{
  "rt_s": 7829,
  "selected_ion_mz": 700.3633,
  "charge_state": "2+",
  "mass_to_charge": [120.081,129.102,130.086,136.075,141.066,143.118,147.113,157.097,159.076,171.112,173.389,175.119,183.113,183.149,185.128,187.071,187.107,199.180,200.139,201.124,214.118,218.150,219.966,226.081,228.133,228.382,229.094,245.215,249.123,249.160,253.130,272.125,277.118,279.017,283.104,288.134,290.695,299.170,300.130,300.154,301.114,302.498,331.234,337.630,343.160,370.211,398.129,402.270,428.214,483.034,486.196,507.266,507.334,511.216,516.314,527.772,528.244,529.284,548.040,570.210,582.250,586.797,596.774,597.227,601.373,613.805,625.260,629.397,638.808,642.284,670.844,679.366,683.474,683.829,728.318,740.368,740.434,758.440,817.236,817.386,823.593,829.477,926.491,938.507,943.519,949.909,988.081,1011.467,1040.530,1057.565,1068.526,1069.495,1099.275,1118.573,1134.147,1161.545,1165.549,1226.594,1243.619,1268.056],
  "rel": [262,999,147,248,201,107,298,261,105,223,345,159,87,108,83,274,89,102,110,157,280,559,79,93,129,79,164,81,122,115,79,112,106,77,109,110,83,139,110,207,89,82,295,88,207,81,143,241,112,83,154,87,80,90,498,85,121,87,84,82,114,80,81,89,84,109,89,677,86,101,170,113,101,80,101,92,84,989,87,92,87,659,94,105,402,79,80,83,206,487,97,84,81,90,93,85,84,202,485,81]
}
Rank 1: [Carbamyl]-LGENNAELNALAK
Certainty: 0.90
Modifications: carbamylation on the N-terminus
Intensity explained: 60%
Backbone bonds with an ion: 12 of 12
Order taken from the database: none
What each peak is:
147.113	y(1) +K
218.150	y(2) +A
331.234	y(3) +L
402.270	y(4) +A
516.314	y(5) +N
629.397	y(6) +L
758.440	y(7) +E
829.477	y(8) +A
943.519	y(9) +N
1057.565	y(10) +N
529.284	y(10)++
1243.619	y(12) +GE
157.097	b(1) +[Carbamyl]-L
214.118	b(2) +G
343.160	b(3) +E
642.284	b(6) +NNA
1069.495	b(10)
130.086	y(1)-NH3
200.139	y(2)-H2O
201.124	y(2)-NH3
740.434	y(7)-H2O
926.491	y(9)-NH3
1040.530	y(10)-NH3
1226.594	y(12)-NH3
613.805	y(12)-NH3++
625.260	b(6)-NH3
1165.549	b(11)-NH3
129.102	a(1)
159.076	internal-GE-CO
185.128	internal-AL
187.071	internal-GE
228.133	internal-LN
229.094	internal-NN
283.104	internal-GEN-H2O
299.170	internal-LNA
300.130	internal-NNA
301.114	internal-GEN
370.211	internal-NALA
428.214	internal-NAEL

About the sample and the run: Conditions of this sample: organism: human gut microbiota; material: fecal microbes (stool). Digest: trypsin. Mass spectrometer: Orbitrap Fusion. Fragmentation method: HCD.